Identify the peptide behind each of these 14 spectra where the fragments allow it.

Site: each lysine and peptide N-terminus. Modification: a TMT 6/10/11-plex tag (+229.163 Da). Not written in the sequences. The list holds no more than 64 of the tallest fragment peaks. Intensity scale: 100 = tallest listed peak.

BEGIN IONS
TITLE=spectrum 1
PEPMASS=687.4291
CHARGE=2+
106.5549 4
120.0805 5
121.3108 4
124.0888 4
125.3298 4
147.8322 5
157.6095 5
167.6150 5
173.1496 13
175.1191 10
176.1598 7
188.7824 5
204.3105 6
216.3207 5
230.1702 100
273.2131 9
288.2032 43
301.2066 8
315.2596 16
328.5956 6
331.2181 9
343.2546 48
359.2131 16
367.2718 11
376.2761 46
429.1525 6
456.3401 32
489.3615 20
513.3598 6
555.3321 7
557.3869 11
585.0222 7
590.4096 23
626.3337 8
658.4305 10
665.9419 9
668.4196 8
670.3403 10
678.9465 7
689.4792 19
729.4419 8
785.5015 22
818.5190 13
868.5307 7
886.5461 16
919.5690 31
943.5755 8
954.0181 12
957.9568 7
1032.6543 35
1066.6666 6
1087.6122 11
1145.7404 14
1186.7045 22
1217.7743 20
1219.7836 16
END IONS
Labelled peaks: no ion series assigned
Best match: no peptide assigned

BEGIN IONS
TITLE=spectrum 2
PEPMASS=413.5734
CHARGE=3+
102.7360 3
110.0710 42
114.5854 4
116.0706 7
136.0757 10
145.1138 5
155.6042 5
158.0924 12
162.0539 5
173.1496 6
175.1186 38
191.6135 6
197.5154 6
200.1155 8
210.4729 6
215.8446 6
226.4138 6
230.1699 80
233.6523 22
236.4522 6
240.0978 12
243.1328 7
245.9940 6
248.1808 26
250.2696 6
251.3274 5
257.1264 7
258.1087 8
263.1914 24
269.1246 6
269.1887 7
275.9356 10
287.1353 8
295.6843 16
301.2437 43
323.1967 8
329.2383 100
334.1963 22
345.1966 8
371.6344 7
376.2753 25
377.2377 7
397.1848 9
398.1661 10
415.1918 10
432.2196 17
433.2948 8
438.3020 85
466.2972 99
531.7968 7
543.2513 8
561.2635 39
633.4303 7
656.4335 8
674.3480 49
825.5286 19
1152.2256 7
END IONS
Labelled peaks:
* 329.2383 = b1
* 466.2972 = b2
* 438.3020 = a2
* 230.1699 = tag ion
* 674.3480 = y5
* 301.2437 = a1
* 110.0710 = imm. H
* 561.2635 = y4
* 175.1186 = y1
* 233.6523 = b2++
* 432.2196 = y3
* 158.0924 = y1-NH3
* 240.0978 = internal EQ-H2O
* 415.1918 = y3-NH3
* 287.1353 = y2-NH3
* 543.2513 = y4-H2O
* 258.1087 = internal EQ
* 243.1328 = internal LE
Best match: VHVLEQER
Posterior probability: 95%
Residues whose order the peaks leave open: Q6-E7

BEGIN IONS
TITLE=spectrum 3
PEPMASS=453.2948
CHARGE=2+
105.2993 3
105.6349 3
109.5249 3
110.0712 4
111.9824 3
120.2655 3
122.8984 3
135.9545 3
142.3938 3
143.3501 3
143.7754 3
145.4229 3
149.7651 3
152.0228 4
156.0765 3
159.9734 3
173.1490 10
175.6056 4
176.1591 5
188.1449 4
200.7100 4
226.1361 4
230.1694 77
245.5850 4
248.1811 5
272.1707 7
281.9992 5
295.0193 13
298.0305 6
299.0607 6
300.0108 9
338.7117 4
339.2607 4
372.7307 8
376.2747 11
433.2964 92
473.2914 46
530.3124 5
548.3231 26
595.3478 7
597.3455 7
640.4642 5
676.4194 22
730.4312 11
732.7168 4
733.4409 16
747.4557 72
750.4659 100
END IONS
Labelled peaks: no ion series assigned
Best match: none found

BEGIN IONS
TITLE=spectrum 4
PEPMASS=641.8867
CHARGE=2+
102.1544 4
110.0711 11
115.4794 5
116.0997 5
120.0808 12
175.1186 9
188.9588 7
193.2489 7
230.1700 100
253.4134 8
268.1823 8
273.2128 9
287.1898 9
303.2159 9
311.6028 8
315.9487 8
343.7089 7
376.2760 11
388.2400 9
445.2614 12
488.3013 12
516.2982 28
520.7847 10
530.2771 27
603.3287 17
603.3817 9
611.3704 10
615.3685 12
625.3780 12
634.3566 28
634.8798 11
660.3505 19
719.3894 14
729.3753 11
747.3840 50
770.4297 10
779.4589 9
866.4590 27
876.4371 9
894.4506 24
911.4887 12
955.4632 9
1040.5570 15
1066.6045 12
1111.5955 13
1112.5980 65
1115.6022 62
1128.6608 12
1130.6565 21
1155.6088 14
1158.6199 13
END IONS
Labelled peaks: no ion series assigned
Best match: none found

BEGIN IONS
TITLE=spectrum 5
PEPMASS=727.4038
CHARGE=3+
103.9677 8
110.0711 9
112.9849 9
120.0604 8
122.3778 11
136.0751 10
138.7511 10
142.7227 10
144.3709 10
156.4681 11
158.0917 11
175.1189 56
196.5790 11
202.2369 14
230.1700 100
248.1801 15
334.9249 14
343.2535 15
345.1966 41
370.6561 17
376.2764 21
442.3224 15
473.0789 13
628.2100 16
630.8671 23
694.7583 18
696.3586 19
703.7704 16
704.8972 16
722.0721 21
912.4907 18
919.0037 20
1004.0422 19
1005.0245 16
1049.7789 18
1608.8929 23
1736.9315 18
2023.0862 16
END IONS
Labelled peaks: no ion series assigned
Best match: unknown

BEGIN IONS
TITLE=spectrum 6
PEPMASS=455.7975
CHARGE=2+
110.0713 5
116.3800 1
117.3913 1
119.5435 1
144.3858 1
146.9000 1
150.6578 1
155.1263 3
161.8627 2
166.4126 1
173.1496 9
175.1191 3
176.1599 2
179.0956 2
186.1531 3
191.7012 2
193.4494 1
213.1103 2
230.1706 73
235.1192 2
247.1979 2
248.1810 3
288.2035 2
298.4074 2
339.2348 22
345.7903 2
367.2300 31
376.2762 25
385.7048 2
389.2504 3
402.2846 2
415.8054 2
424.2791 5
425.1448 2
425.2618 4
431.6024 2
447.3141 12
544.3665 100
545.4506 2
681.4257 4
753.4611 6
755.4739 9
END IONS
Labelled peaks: no ion series assigned
Best match: no reliable match

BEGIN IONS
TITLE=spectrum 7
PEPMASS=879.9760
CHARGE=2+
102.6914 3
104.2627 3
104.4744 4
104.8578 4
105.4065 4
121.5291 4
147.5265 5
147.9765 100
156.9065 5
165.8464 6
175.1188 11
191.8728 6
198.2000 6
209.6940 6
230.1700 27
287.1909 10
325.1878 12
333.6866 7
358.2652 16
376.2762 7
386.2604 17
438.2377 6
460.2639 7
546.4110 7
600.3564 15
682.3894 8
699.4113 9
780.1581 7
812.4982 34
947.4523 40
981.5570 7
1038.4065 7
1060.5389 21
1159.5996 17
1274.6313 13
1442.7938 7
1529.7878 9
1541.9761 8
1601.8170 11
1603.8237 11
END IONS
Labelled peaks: no ion series assigned
Best match: none found

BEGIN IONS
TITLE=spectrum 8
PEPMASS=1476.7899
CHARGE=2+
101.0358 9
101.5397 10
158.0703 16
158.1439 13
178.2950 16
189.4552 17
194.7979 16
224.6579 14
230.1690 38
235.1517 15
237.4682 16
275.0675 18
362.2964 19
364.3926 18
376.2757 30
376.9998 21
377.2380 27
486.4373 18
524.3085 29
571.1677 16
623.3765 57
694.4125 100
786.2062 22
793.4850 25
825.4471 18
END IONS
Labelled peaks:
* 694.4125 = b4
* 623.3765 = b3
* 230.1690 = tag ion
* 376.2757 = y1
* 524.3085 = b2
* 377.2380 = b1
* 793.4850 = b5
Best match: FFVAVPGQVISPQSGSSGTDLTGDK
Posterior probability: 90%
Residues whose order the peaks leave open: P6-D24

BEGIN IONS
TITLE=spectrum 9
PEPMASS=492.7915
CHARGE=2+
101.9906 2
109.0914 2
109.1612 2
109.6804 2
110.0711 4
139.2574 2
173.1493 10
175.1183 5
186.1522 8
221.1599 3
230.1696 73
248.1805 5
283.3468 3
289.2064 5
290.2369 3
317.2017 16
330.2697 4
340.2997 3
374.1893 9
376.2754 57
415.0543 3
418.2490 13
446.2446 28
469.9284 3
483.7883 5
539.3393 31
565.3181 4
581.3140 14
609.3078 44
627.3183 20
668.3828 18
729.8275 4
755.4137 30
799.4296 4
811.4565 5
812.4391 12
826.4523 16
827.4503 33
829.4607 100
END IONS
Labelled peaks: no ion series assigned
Best match: no peptide assigned

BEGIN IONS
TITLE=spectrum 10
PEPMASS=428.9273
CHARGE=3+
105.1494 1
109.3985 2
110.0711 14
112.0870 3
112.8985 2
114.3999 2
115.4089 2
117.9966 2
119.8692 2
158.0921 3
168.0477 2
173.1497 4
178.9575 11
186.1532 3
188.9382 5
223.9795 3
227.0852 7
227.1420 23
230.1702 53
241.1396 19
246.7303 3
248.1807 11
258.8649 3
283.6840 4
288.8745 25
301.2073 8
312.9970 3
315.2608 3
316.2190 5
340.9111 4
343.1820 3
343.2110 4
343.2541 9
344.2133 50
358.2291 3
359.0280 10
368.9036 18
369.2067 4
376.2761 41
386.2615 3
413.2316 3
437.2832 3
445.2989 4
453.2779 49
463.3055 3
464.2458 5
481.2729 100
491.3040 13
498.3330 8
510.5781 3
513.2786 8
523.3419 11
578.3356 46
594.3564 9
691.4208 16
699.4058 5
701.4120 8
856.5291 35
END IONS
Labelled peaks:
* 481.2729 = b2
* 230.1702 = tag ion
* 344.2133 = b1
* 453.2779 = a2
* 578.3356 = y3
* 376.2761 = y1
* 241.1396 = b2++
* 691.4208 = y4
* 110.0711 = imm. H
* 491.3040 = y2
* 594.3564 = b3
* 464.2458 = b2-NH3
* 316.2190 = a1
Best match: NHIISDK
Posterior probability: 90%
Residues whose order the peaks leave open: none

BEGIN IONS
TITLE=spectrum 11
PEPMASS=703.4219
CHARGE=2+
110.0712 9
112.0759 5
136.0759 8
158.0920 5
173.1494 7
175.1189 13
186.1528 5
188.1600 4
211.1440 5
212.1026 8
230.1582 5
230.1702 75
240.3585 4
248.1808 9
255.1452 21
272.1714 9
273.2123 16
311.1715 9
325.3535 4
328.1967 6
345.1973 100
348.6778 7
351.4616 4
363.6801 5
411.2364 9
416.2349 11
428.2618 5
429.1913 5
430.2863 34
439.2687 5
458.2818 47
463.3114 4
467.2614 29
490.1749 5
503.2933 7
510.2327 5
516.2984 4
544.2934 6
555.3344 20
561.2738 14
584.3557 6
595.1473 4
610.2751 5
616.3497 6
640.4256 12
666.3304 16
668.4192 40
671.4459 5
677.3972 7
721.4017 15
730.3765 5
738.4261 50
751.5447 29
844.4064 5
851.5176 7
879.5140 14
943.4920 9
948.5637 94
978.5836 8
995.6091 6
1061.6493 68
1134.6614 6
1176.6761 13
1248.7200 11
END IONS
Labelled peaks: no ion series assigned
Best match: none found

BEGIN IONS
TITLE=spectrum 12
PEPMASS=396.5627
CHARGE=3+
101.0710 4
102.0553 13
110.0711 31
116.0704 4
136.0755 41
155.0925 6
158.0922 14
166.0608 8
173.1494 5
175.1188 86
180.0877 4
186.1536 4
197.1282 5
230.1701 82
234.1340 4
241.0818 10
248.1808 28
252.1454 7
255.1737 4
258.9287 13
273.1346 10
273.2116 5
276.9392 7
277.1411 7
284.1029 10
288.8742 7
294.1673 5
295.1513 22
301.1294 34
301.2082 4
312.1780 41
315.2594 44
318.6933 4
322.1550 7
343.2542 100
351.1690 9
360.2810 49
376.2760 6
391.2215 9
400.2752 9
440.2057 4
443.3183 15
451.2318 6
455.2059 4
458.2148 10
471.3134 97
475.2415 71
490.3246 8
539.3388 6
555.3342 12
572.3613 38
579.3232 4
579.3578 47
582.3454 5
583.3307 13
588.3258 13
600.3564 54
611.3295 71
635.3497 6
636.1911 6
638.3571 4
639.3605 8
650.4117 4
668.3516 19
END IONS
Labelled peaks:
* 343.2542 = b1
* 471.3134 = b2
* 175.1188 = y1
* 230.1701 = tag ion
* 475.2415 = y3
* 600.3564 = b3
* 315.2594 = a1
* 312.1780 = y2
* 136.0755 = imm. Y
* 572.3613 = a3
* 301.1294 = internal YH
* 110.0711 = imm. H
* 295.1513 = y2-NH3
* 443.3183 = a2
* 158.0922 = y1-NH3
* 583.3307 = b3-NH3
* 102.0553 = imm. E
* 588.3258 = y4
* 273.1346 = internal YH-CO
* 458.2148 = y3-NH3
* 582.3454 = b3-H2O
* 294.1673 = y2-H2O
* 101.0710 = imm. Q
Best match: LQEIYHR
Posterior probability: 95%
Residues whose order the peaks leave open: none

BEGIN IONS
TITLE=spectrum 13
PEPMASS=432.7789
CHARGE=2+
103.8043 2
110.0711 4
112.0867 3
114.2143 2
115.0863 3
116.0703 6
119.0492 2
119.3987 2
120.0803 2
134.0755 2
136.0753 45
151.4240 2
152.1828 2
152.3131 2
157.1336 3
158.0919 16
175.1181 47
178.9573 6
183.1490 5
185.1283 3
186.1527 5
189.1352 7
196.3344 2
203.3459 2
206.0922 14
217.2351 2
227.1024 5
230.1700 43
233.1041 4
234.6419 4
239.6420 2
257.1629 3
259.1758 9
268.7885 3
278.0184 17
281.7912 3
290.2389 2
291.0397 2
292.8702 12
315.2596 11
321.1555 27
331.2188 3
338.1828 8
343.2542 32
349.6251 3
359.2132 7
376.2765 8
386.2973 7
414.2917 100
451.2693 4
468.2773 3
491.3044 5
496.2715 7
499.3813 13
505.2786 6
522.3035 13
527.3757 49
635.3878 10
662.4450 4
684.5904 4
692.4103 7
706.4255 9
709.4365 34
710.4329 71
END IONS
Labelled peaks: no ion series assigned
Best match: no confident match

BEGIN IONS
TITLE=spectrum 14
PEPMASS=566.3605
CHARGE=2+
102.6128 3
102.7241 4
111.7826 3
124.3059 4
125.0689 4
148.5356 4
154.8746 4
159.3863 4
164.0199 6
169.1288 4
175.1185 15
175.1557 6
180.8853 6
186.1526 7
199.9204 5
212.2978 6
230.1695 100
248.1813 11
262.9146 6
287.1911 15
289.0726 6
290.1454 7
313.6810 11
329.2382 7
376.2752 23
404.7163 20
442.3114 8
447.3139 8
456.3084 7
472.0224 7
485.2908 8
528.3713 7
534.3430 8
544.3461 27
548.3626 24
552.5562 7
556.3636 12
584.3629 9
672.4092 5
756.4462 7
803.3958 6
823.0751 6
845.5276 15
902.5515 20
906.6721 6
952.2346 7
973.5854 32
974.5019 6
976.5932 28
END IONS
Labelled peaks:
* 230.1695 = tag ion
* 548.3626 = y3
* 376.2752 = y1
* 287.1911 = b1
* 845.5276 = y6
* 556.3636 = a4
* 584.3629 = b4
* 447.3139 = y2
* 485.2908 = b3
* 756.4462 = b6
Best match: GPTVTAK
Posterior probability: 55%
Alternatives: other - 45%

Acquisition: Taxon: Canis lupus familiaris. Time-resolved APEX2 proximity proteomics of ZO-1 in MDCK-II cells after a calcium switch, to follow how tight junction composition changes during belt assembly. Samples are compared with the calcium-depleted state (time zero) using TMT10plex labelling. The peptides result from digestion with trypsin. The instrument used was Orbitrap Fusion Lumos.